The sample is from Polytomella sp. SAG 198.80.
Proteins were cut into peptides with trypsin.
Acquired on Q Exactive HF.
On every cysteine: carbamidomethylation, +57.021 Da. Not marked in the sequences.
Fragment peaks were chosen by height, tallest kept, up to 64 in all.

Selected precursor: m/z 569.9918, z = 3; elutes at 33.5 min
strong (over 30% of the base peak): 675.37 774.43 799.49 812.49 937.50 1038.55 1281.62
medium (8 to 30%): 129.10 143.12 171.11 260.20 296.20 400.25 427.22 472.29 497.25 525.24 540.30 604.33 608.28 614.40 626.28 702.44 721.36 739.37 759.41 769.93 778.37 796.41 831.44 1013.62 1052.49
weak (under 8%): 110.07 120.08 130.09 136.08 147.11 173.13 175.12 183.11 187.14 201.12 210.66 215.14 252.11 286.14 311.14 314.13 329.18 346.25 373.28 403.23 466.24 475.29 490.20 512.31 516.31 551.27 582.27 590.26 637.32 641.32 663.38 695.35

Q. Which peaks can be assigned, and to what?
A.
| m/z | ion |
|---|---|
| 110.07 | imm. H |
| 129.10 | y1-H2O |
| 130.09 | y1-NH3 |
| 143.12 | a2 |
| 147.11 | y1 |
| 171.11 | b2 |
| 187.14 | y3^2 |
| 260.20 | y2 |
| 314.13 | int(PSE) |
| 373.28 | y3 |
| 400.25 | y7^2 |
| 427.22 | int(IPSE) |
| 540.30 | int(PSELL) |
| 695.35 | b7 |
| 702.44 | y6 |
| 778.37 | b8-H2O |
| 799.49 | y7 |
| 1013.62 | y9 |

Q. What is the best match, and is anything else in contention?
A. GLSSVNHTIPSELLLK
Estimated confidence: 99%
Probably mixed in: VTLLGDATYVAEEAKK/3 at m/z 569.98, with b2 201.12, y3 346.25, y4 475.29, y5 604.33, y6 675.37, y7 774.43, y8 937.50, y12 1281.62